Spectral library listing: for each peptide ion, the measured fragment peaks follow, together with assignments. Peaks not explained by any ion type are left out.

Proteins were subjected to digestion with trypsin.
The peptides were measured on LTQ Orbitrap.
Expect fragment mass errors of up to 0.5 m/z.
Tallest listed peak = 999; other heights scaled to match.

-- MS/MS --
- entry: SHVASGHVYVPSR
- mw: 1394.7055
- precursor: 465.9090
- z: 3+
"peak","m/z","intensidad","asignación"
"1","225.11","212","b2"
"2","324.28","130","b3"
"3","338.83","436","b7^2"
"4","359.44","152","y3"
"5","388.27","280","b8^2"
"6","460.01","693","p-H2O^3"
"7","501.32","57","y9^2"
"8","519.47","123","b10^2"
"9","537.11","498","y10^2"
"10","586.56","999","y11^2"
"11","621.38","370","y5"
"12","622.44","110","y5 isotope"
"13","676.45","95","b7"
"14","720.63","94","y6"
"15","721.58","47","y6 isotope"
Confidence: confident